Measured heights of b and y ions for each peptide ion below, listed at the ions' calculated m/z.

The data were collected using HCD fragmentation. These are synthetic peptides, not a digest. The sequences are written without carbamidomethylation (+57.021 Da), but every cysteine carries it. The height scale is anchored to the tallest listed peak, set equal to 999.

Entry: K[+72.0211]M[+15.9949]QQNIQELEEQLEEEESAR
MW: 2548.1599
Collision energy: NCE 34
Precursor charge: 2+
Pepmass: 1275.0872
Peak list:
175.119 ... 756 = y1
246.156 ... 129 = y2
333.188 ... 423 = y3
348.159 ... 999 = b2
462.231 ... 412 = y4
476.217 ... 476 = b3
591.273 ... 436 = y5
604.276 ... 528 = b4
718.319 ... 340 = b5
720.316 ... 497 = y6
831.403 ... 354 = b6
849.358 ... 718 = y7
959.461 ... 95 = b7
962.443 ... 756 = y8
1088.504 ... 88 = b8
1090.501 ... 652 = y9
1219.544 ... 791 = y10
1348.586 ... 988 = y11
1461.670 ... 876 = y12
1590.713 ... 632 = y13
1718.771 ... 829 = y14
1831.856 ... 343 = y15
1945.899 ... 316 = y16

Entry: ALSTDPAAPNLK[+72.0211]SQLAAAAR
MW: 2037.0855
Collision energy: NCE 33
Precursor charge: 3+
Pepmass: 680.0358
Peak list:
175.119 ... 135 = y1
185.128 ... 216 = b2
230.137 ... 5 = y5²⁺
246.156 ... 56 = y2
272.160 ... 52 = b3
317.193 ... 92 = y3
373.208 ... 9 = b4
388.230 ... 226 = y4
459.267 ... 481 = y5
488.235 ... 91 = b5
494.283 ... 23 = y9²⁺
550.825 ... 14 = y10²⁺
572.352 ... 328 = y6
585.288 ... 16 = b6
626.333 ... 9 = b12²⁺
656.325 ... 48 = b7
656.373 ... 245 = y12²⁺
691.891 ... 42 = y13²⁺
700.410 ... 222 = y7
727.362 ... 291 = b8
775.936 ... 64 = y15²⁺
787.442 ... 999 = y8
824.415 ... 6 = b9
833.450 ... 8 = y16²⁺
938.458 ... 41 = b10
987.558 ... 317 = y9
1051.542 ... 58 = b11
1100.642 ... 126 = y10
1214.685 ... 49 = y11
1251.658 ... 11 = b12
1311.738 ... 257 = y12
1382.775 ... 24 = y13
1453.812 ... 11 = y14
1550.865 ... 8 = y15

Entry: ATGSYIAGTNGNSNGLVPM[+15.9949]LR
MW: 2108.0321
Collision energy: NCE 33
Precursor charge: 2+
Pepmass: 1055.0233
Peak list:
173.092 ... 59 = b2
175.119 ... 178 = y1
288.203 ... 60 = y2
317.146 ... 92 = b4
480.209 ... 135 = b5
532.291 ... 999 = y4
631.360 ... 185 = y5
801.465 ... 106 = y7
915.508 ... 53 = y8
1002.540 ... 69 = y9
1116.583 ... 60 = y10
1173.604 ... 122 = y11
1287.647 ... 105 = y12
1445.717 ... 297 = y14
1516.754 ... 406 = y15
1629.838 ... 57 = y16

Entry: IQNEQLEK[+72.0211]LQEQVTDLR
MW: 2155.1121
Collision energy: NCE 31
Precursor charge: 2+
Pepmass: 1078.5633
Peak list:
175.119 ... 999 = y1
242.150 ... 56 = b2
288.203 ... 714 = y2
356.193 ... 31 = b3
403.230 ... 29 = y3
504.278 ... 72 = y4
528.272 ... 2 = b8²⁺
613.294 ... 79 = b5
651.357 ... 8 = y10²⁺
726.378 ... 67 = b6
731.405 ... 44 = y6
777.394 ... 51 = b12²⁺
855.421 ... 33 = b7
860.447 ... 67 = y7
900.971 ... 12 = y14²⁺
957.992 ... 1 = y15²⁺
988.506 ... 58 = y8
1055.537 ... 22 = b8
1101.590 ... 71 = y9
1168.621 ... 1 = b9
1296.679 ... 4 = b10
1301.706 ... 51 = y10
1425.722 ... 26 = b11
1430.749 ... 39 = y11
1543.833 ... 17 = y12
1671.891 ... 11 = y13
1800.934 ... 6 = y14
1868.924 ... 3 = b15
1914.977 ... 8 = y15

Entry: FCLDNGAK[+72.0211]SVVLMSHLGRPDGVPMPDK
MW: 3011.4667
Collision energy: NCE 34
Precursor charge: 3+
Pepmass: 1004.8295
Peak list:
147.113 ... 358 = y1
359.193 ... 999 = y3
490.233 ... 82 = y4
587.286 ... 591 = y5
743.376 ... 228 = y7
753.380 ... 166 = y14²⁺
875.442 ... 133 = y16²⁺
955.455 ... 215 = y9
1168.578 ... 244 = y11
1182.114 ... 114 = y22²⁺
1296.649 ... 114 = y24²⁺
1418.721 ... 194 = y13
1505.753 ... 190 = y14
1636.793 ... 119 = y15

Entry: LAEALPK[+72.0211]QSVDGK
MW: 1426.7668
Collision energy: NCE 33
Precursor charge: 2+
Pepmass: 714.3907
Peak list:
147.113 ... 24 = y1
185.128 ... 245 = b2
204.134 ... 54 = y2
314.171 ... 206 = b3
319.161 ... 47 = y3
385.208 ... 242 = b4
398.234 ... 5 = b7²⁺
417.222 ... 4 = y7²⁺
418.230 ... 17 = y4
465.748 ... 157 = y8²⁺
498.292 ... 26 = b5
505.262 ... 86 = y5
522.290 ... 27 = y9²⁺
622.330 ... 7 = y11²⁺
633.320 ... 75 = y6
641.338 ... 5 = b12²⁺
833.436 ... 52 = y7
930.489 ... 999 = y8
1043.573 ... 137 = y9
1114.610 ... 85 = y10
1243.653 ... 48 = y11
1314.690 ... 15 = y12

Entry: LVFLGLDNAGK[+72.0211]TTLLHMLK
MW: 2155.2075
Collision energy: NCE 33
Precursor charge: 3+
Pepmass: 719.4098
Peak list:
147.113 ... 131 = y1
213.160 ... 999 = b2
260.197 ... 129 = y2
360.228 ... 392 = b3
391.237 ... 216 = y3
428.260 ... 10 = y7²⁺
473.312 ... 31 = b4
478.784 ... 7 = y8²⁺
528.296 ... 434 = y4
530.334 ... 19 = b5
578.842 ... 11 = y9²⁺
607.352 ... 61 = y10²⁺
641.380 ... 235 = y5
642.871 ... 48 = y11²⁺
699.892 ... 76 = y12²⁺
754.464 ... 143 = y6
757.406 ... 127 = y13²⁺
813.948 ... 56 = y14²⁺
842.459 ... 348 = y15²⁺
855.512 ... 273 = y7
899.001 ... 128 = y16²⁺
943.525 ... 11 = b9
956.560 ... 603 = y8
972.535 ... 135 = y17²⁺
1022.069 ... 8 = y18²⁺
1156.676 ... 176 = y9
1200.662 ... 10 = b11
1213.697 ... 692 = y10
1284.734 ... 212 = y11
1398.777 ... 140 = y12
1513.804 ... 149 = y13
1626.888 ... 11 = y14
1683.910 ... 60 = y15